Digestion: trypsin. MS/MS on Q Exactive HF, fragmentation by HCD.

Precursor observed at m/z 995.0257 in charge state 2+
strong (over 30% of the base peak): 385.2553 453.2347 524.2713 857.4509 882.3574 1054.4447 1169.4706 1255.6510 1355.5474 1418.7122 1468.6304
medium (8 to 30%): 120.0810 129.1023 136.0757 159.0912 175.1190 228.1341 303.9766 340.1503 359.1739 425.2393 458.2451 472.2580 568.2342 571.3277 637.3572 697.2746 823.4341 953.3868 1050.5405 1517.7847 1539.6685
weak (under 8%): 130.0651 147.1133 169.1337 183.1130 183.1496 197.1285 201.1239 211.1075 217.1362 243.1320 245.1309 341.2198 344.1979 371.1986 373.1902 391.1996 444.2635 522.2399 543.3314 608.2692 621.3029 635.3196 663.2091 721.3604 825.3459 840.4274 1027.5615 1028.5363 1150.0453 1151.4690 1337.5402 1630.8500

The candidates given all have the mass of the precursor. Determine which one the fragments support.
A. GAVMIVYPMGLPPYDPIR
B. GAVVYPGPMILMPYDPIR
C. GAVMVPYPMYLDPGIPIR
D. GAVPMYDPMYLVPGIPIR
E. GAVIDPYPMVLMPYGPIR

It is A, GAVMIVYPMGLPPYDPIR. Tally of matched b and y ions: 11 for A, 3 for B, 6 for C, 3 for D and 4 for E.

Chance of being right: 99%
Fragment ions:
136.08 → imm. Y
175.12 → y(1)
228.13 → b(3)
344.20 → int VMI
359.17 → b(4)
385.26 → y(3)
444.26 → a(5)
472.26 → b(5)
543.33 → a(6)
571.33 → b(6)
840.43 → y(7)-NH3
857.45 → y(7)
1027.56 → y(9)
1255.65 → y(11)
1418.71 → y(12)
1517.78 → y(13)